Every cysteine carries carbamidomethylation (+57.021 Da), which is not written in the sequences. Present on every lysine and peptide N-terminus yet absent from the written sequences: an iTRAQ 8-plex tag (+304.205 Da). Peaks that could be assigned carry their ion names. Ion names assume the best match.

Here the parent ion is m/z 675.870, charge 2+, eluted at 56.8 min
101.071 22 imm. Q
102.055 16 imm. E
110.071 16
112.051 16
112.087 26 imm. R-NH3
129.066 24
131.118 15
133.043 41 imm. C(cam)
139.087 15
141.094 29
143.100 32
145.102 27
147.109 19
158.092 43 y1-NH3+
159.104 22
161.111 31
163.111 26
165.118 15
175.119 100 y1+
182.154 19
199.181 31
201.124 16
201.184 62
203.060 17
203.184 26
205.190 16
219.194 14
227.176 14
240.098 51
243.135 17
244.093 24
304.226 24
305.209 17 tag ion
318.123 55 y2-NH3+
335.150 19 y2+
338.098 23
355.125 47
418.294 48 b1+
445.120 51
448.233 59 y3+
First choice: LIEQDLCR (confidence 50%) / LLEQDLCR (confidence 50%)
Leucine and isoleucine cannot be told apart here.
Measured neutral mass: 1349.725 Da

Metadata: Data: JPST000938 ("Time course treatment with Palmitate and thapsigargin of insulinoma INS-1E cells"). organism=Rattus rattus. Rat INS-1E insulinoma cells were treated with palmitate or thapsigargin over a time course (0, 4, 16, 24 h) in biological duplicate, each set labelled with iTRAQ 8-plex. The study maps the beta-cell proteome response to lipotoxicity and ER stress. Sample details: material: INS-1E insulinoma cells; strain: INS-1E. Cleaved with trypsin. Mass spectrometer LTQ Orbitrap Velos, fragmentation HCD.